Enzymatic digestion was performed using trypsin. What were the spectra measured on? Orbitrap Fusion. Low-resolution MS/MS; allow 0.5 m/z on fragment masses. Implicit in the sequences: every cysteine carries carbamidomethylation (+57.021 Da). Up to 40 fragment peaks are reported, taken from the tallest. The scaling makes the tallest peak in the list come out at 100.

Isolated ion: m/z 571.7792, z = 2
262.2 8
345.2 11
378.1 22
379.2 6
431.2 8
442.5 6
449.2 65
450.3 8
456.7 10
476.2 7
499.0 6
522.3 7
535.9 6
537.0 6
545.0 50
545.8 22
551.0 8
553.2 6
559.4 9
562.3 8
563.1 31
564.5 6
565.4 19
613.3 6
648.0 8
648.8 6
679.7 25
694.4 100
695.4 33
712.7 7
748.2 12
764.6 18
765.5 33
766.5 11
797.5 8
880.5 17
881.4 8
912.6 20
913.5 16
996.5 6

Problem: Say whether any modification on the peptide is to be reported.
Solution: Modifications to report: none.

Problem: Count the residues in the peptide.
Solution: The peptide is 10 residues long.

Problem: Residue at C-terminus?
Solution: Lysine [K].

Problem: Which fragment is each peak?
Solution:
694.4 → y6
765.5 → y7 +A
912.6 → y8 +F
456.7 → y8(2+)
378.1 → b3 +DDF
449.2 → b4 +A
996.5 → b9
522.3 → y4-18
431.2 → b4-18
563.1 → precursor-18(2+)
379.2 → b3 isotope
450.3 → b4 isotope
695.4 → y6 isotope
766.5 → y7 isotope

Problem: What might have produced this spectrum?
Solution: {"DDFAPGFFVK": 0.99}

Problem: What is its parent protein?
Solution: NAD(P)-dependent oxidoreductase (PTZ04_04320, A0ABT5UNL6), residues 225 to 234 (other genes whose proteins hold it: 1).

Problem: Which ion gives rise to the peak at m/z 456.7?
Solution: The identity of the m/z 456.7 peak is y8(2+): the last 8 residues (FAPGFFVK), charge 2+.

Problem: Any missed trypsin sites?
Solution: No missed cleavages.

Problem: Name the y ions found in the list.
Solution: y6, y7 and y8.